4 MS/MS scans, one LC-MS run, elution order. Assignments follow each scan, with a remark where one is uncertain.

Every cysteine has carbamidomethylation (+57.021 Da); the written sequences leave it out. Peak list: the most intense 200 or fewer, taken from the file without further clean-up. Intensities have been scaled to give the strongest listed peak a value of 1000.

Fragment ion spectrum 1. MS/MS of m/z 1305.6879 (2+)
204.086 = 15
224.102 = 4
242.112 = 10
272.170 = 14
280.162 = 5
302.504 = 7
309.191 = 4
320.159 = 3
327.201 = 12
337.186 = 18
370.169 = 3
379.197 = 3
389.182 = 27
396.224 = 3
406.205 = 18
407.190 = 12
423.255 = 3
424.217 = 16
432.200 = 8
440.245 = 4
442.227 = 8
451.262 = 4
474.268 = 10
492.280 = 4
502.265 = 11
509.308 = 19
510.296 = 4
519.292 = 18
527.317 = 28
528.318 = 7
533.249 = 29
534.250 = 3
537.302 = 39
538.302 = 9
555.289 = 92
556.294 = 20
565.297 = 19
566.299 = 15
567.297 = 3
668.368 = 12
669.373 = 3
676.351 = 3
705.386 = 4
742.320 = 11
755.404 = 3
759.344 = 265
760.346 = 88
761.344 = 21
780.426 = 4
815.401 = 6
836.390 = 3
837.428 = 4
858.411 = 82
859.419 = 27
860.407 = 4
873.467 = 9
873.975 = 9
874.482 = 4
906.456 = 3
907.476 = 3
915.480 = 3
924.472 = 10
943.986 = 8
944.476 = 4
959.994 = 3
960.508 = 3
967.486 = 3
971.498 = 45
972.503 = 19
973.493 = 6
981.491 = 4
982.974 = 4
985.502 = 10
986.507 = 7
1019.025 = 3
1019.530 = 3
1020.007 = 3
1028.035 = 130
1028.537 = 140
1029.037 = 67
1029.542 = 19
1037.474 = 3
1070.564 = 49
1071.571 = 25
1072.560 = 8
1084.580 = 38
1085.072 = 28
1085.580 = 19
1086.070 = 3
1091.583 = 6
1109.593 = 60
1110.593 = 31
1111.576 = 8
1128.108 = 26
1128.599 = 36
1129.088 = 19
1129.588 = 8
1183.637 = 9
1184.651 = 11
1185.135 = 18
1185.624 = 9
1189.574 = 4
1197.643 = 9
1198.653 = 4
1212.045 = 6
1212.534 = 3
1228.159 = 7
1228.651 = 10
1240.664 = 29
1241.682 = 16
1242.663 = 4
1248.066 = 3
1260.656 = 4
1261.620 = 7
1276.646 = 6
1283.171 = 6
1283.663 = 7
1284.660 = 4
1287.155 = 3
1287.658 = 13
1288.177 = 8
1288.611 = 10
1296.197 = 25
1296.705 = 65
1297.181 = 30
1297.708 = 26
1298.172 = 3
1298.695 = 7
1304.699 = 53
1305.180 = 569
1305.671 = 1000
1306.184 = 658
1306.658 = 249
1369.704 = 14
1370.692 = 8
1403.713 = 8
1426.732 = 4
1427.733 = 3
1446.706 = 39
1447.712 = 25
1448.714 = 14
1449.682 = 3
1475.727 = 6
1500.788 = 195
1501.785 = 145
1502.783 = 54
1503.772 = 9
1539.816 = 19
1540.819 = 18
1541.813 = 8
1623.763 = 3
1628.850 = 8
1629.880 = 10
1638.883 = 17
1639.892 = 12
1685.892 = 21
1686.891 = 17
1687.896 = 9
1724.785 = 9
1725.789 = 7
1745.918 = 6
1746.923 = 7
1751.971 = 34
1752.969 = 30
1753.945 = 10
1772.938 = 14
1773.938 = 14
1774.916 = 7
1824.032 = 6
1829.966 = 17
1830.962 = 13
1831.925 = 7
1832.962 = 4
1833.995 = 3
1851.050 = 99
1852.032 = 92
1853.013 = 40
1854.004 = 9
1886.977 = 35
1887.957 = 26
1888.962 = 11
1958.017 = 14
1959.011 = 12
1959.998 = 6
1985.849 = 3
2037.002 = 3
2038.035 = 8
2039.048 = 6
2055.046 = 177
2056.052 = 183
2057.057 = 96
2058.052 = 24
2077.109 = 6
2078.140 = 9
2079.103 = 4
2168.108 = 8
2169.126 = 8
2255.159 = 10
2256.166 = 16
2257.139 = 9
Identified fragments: 272.170 (y2), 432.200 (y3), 533.249 (y4), 759.344 (y6), 858.411 (y7), 971.498 (y8), 1070.564 (y9), 1183.637 (y10), 1240.664 (y11), 1403.713 (y12), 1500.788 (y13), 1628.850 (y14), 1685.892 (y15), 1772.938 (y16), 1829.966 (y17), 915.480 (y17^2), 1886.977 (y18), 943.986 (y18^2), 1958.017 (y19), 2055.046 (y20), 1028.035 (y20^2), 2168.108 (y21), 1084.580 (y21^2), 2255.159 (y22), 1128.108 (y22^2), 1184.651 (y23^2), 1228.159 (y24^2), 242.112 (b3), 442.227 (b5), 780.426 (b9), 924.472 (b11), 981.491 (b12), 1109.593 (b13), 555.289 (b13^2), 1369.704 (b15), 1426.732 (b16), 1539.816 (b17), 1638.883 (b18), 1751.971 (b19), 1851.050 (b20), 2077.109 (b22), 742.320 (y6-NH3), 2038.035 (y20-NH3), 1019.025 (y20-H2O^2), 224.102 (b3-H2O), 337.186 (b4-H2O), 424.217 (b5-H2O), 537.302 (b6-H2O), 705.386 (b8-H2O), 906.456 (b11-H2O), 1091.583 (b13-H2O), 676.351 (b15-H2O^2), 1833.995 (b20-NH3), 1296.197 (precursor-H2O^2), 1305.180 (precursor^2), 370.169 (PAGGS internal), 534.250 (y4+i), 538.302 (b6-H2O+i), 760.346 (y6+i), 761.344 (y6+2i), 859.419 (y7+i), 972.503 (y8+i), 1019.530 (y20-H2O^2+i), 1028.537 (y20^2+i), 1029.037 (y20^2+2i), 1029.542 (y20^2+3i), 1071.571 (y9+i), 1085.072 (y21^2+i), 1085.580 (y21^2+2i), 1110.593 (b13+i), 1228.651 (y24^2+i), 1296.705 (precursor-H2O^2+i), 1305.671 (precursor^2+i), 1427.733 (b16+i), 1501.785 (y13+i), 1502.783 (y13+2i), 1540.819 (b17+i), 1541.813 (b17+2i), 1639.892 (b18+i), 1686.891 (y15+i), 1687.896 (y15+2i), 1752.969 (b19+i), 1773.938 (y16+i), 1830.962 (y17+i), 1959.011 (y19+i), 2039.048 (y20-NH3+i), 2056.052 (y20+i), 2057.057 (y20+2i), 2058.052 (y20+3i), 2169.126 (y21+i), 2256.166 (y22+i)
Proposed peptide: GPSISLPAGGSGKPYGIVIVPETCPR selected as M+1
Est. probability: 0.99
Calculated monoisotopic mass: 2608.3683 Da; Share of listed intensity explained: 69%

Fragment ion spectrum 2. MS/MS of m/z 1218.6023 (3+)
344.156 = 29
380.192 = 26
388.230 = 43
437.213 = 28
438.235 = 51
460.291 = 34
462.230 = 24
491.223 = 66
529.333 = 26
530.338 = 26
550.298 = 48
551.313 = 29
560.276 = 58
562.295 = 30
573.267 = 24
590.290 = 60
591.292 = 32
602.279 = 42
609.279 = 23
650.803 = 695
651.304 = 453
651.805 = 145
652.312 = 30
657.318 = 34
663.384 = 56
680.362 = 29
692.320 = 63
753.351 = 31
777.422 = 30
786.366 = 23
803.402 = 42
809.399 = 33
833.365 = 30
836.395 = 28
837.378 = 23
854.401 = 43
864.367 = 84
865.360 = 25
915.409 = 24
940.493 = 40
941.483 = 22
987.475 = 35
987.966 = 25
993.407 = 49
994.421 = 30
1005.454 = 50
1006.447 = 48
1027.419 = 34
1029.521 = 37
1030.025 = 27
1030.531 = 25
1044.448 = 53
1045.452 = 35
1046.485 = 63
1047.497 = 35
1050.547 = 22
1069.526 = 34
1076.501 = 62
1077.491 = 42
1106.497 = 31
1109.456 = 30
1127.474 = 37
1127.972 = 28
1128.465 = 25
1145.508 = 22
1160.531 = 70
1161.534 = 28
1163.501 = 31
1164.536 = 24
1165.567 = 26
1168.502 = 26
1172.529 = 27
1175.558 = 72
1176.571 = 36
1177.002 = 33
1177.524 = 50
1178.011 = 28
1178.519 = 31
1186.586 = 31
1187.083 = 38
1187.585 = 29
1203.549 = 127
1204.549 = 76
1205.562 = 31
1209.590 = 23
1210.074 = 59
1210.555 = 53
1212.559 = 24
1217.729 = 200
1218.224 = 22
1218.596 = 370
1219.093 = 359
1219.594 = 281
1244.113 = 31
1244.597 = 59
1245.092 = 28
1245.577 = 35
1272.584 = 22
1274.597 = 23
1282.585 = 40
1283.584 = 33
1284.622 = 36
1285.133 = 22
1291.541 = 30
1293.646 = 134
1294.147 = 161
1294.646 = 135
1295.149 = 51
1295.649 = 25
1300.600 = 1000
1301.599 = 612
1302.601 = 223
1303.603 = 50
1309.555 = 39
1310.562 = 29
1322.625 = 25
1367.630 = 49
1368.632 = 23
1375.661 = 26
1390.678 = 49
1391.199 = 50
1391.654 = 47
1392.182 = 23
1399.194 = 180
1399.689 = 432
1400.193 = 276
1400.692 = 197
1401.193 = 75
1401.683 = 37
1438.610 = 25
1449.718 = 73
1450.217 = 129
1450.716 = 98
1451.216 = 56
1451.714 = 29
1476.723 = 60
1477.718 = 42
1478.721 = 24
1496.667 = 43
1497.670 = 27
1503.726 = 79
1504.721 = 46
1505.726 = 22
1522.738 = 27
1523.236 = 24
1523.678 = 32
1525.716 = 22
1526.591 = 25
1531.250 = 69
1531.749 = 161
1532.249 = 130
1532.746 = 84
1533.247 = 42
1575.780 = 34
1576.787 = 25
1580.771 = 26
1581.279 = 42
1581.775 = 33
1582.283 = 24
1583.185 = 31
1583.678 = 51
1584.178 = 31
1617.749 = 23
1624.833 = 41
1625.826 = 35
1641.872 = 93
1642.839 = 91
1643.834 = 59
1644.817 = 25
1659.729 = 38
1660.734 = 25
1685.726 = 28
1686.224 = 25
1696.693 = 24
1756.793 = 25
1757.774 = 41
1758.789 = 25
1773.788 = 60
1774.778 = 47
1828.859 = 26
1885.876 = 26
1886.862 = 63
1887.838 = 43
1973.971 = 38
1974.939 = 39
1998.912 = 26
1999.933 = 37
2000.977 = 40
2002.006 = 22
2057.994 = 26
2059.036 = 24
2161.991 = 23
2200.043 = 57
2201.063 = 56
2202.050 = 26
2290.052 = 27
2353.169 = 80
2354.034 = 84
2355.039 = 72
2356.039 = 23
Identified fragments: 388.230 (y3), 560.276 (y5), 803.402 (y7), 1005.454 (y9), 1076.501 (y10), 1175.558 (y11), 1375.661 (y13), 1476.723 (y14), 1575.780 (y15), 1029.521 (y20^2), 1186.586 (y23^2), 1244.113 (y24^2), 1293.646 (y25^2), 1399.194 (y27^2), 1449.718 (y28^2), 1531.250 (y29^2), 1580.771 (y30^2), 1644.817 (y31^2), 491.223 (b4), 590.290 (b5), 753.351 (b6), 854.401 (b7), 786.366 (y7-NH3), 1284.622 (y25-H2O^2), 1390.678 (y27-NH3^2), 1522.738 (y29-NH3^2), 573.267 (b5-NH3), 836.395 (b7-H2O), 837.378 (b7-NH3), 562.295 (a5), 344.156 (SQQ internal), 591.292 (b5+i), 1030.025 (y20^2+i), 1030.531 (y20^2+2i), 1176.571 (y11+i), 1187.083 (y23^2+i), 1187.585 (y23^2+2i), 1285.133 (y25-H2O^2+i), 1294.147 (y25^2+i), 1294.646 (y25^2+2i), 1295.149 (y25^2+3i), 1399.689 (y27^2+i), 1400.193 (y27^2+2i), 1400.692 (y27^2+3i), 1450.217 (y28^2+i), 1450.716 (y28^2+2i), 1451.216 (y28^2+3i), 1477.718 (y14+i), 1478.721 (y14+2i), 1523.236 (y29-NH3^2+i), 1531.749 (y29^2+i), 1532.249 (y29^2+2i), 1532.746 (y29^2+3i), 1576.787 (y15+i), 1581.279 (y30^2+i), 1581.775 (y30^2+2i), 1582.283 (y30^2+3i)
Proposed peptide: FSQQVYTPNVDENAGPNTLVTTVVASDKDGDNVR selected as M+3
Est. probability: 0.98
Calculated monoisotopic mass: 3649.7496 Da; Share of listed intensity explained: 29%

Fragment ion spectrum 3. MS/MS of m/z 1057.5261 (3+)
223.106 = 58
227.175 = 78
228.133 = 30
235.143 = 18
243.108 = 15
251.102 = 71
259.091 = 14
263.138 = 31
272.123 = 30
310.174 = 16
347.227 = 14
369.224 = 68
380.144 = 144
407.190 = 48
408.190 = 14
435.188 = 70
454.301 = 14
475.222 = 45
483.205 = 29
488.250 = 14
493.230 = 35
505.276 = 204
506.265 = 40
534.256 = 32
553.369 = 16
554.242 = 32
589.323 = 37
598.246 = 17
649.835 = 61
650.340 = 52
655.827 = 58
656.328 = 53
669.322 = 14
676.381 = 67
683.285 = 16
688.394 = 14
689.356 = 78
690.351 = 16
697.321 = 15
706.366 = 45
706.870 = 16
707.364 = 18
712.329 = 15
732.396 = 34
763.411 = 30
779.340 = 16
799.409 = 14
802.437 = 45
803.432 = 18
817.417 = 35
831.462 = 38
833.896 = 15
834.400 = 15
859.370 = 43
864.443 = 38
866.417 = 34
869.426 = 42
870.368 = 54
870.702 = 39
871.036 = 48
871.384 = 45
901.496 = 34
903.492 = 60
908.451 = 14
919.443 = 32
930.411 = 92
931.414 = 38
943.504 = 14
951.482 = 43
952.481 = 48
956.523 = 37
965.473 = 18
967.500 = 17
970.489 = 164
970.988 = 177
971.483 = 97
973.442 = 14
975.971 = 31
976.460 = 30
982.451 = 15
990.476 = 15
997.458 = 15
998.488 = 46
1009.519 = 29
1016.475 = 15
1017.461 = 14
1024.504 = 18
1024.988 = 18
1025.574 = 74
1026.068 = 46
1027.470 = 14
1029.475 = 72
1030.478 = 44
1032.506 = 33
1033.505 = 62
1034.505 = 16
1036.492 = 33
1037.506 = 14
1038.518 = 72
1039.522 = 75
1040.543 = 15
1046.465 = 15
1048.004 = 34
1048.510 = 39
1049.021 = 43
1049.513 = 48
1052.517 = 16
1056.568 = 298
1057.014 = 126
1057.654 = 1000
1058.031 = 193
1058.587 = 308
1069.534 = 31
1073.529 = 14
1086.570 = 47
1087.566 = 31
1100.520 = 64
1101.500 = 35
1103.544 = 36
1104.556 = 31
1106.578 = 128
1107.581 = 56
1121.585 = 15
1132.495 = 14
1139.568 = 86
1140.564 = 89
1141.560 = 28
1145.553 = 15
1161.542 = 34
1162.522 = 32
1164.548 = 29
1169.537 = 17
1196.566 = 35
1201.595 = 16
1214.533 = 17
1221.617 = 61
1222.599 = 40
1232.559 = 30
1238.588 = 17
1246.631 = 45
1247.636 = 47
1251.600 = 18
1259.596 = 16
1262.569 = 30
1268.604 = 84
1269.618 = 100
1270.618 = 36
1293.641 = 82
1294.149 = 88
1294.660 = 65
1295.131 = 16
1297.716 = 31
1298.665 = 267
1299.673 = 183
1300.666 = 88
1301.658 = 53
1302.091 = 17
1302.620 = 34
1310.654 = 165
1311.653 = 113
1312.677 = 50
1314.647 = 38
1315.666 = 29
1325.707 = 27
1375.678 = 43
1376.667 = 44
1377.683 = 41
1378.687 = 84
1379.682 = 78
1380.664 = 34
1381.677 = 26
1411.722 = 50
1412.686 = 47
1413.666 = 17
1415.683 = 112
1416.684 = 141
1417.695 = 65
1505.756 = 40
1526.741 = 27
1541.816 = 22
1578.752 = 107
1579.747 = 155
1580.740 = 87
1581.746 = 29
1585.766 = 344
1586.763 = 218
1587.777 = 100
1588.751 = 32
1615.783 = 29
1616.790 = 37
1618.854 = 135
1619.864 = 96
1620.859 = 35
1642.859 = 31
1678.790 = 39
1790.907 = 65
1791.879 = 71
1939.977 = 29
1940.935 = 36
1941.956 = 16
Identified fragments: 712.329 (y6), 859.370 (y7), 930.411 (y8), 1029.475 (y9), 1100.520 (y10), 1310.654 (y12), 655.827 (y12^2), 1411.722 (y13), 706.366 (y13^2), 1615.783 (y15), 1016.475 (y19^2), 1415.683 (y27^2), 227.175 (b2), 454.301 (b4), 866.417 (y8-CH4SO), 1196.566 (y11-NH3), 1293.641 (y12-NH3), 799.409 (y15-H2O^2), 1121.585 (b11-NH3), 1939.977 (b19-NH3), 656.328 (y12^2+i), 706.870 (y13^2+i), 931.414 (y8+i), 1030.478 (y9+i), 1311.653 (y12+i), 1616.790 (y15+i)
Proposed peptide: ILLNNGANQSLATEDGFTPLAVAM[Oxidation]QQGHDK selected as M+1
Est. probability: 0.50
Also possible: ILLNN[Deamidated]GANQSLATEDGFTPLAVAM[Oxidation]QQGHDK [0.30]

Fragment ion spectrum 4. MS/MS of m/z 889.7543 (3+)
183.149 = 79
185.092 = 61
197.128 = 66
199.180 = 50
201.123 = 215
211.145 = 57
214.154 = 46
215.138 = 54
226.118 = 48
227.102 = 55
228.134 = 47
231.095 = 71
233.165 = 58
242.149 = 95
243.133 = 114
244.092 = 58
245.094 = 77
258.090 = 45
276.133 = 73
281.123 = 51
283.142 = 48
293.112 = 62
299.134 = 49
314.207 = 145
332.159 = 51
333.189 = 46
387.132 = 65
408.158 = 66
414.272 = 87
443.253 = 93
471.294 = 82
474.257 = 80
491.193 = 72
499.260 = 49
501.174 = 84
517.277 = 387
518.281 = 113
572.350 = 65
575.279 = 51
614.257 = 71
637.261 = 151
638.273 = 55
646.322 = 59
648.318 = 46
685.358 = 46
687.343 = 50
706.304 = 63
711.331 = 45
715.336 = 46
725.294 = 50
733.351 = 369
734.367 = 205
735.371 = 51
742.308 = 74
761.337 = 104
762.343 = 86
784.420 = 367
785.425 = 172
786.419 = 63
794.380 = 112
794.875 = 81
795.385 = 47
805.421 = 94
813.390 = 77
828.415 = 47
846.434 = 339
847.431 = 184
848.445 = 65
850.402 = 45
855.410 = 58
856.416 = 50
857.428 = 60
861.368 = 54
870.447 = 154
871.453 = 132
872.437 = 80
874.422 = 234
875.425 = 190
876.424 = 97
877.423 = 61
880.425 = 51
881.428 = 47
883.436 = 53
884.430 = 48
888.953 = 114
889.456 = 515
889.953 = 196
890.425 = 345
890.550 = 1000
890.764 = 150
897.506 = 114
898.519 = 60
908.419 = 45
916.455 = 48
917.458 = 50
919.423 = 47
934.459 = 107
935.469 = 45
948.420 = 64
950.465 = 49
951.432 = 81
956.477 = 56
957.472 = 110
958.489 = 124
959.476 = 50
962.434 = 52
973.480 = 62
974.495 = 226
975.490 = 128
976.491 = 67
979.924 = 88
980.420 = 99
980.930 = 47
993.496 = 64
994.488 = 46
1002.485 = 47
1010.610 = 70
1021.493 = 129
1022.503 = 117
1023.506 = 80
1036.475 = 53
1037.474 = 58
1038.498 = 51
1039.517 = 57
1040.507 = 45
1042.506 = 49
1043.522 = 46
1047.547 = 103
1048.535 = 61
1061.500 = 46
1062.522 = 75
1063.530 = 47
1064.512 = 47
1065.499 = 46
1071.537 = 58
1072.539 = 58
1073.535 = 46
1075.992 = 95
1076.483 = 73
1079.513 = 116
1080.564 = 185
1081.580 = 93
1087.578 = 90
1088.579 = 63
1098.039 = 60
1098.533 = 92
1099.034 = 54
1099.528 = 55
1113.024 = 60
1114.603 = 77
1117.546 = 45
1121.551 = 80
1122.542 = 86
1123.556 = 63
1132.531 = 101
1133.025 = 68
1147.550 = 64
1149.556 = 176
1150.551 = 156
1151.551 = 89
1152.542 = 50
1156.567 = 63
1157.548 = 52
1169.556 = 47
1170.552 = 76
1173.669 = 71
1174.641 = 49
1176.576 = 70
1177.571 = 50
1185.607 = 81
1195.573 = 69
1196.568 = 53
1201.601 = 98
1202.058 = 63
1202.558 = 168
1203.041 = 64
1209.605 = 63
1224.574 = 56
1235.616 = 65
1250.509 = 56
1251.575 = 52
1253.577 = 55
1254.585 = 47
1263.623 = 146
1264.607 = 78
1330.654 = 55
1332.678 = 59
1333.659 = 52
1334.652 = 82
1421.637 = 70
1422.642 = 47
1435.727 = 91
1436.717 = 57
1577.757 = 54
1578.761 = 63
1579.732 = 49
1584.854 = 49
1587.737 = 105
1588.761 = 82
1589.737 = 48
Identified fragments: 333.189 (y2), 517.277 (y4), 646.322 (y5), 733.351 (y6), 846.434 (y7), 974.495 (y8), 1087.578 (y9), 1201.601 (y10), 1330.654 (y11), 1587.737 (y13), 794.380 (y13^2), 201.123 (b2), 314.207 (b3), 443.253 (b4), 687.343 (b6), 850.402 (b7), 951.432 (b8), 1079.513 (b9), 1176.576 (b10), 499.260 (y4-H2O), 715.336 (y6-H2O), 828.415 (y7-H2O), 956.477 (y8-H2O), 957.472 (y8-NH3), 1224.574 (y20-H2O^2), 1061.500 (b9-H2O), 387.132 (PCE internal), 408.158 (PM[Oxidation]Y internal), 501.174 (PCEN internal), 614.257 (PCENL internal), 637.261 (PM[Oxidation]YTQ internal), 518.281 (y4+i), 794.875 (y13^2+i), 847.431 (y7+i), 975.490 (y8+i), 976.491 (y8+2i), 1088.579 (y9+i), 1177.571 (b10+i)
Proposed peptide: SLLEPM[Oxidation]YTQPCENLQISEPSWK selected as M+1
Est. probability: 0.98
Calculated monoisotopic mass: 2665.2404 Da; Share of listed intensity explained: 23%

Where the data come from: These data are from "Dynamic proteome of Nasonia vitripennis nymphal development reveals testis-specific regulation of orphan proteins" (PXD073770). The sample under study is from Nasonia vitripennis. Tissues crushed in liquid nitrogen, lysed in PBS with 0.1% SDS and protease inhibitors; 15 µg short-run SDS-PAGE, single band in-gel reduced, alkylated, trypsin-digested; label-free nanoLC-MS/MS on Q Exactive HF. Digestion was done with trypsin. The mass spectrometer used for acquisition was Q Exactive HF.